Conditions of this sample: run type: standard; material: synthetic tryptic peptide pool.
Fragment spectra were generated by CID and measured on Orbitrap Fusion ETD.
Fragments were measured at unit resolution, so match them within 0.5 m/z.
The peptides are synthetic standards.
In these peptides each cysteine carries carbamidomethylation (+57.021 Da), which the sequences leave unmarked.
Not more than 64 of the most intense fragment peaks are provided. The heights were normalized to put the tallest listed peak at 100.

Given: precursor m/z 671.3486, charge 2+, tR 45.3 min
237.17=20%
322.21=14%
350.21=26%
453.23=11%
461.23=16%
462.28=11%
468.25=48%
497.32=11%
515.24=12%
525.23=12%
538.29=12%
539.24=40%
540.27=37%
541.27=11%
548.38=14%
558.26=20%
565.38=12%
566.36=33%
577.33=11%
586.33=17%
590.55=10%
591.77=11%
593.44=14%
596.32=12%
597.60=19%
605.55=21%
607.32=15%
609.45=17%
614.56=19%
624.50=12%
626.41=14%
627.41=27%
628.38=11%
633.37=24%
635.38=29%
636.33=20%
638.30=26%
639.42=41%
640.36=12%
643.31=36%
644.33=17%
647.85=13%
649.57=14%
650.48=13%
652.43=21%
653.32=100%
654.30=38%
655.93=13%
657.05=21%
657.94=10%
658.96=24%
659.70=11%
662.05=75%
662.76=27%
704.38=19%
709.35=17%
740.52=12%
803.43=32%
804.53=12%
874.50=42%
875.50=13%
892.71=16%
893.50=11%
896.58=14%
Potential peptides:
- VFCLLAVAPGAHS, fair, 80%
Identified fragments: y5 468.25, y6 539.24, y11(2+) 548.38, b5 633.37, y7 638.30, p-18(2+) 662.05, b6 704.38, y8 709.35, b7 803.43, b7+i 804.53, b8 874.50, b8+i 875.50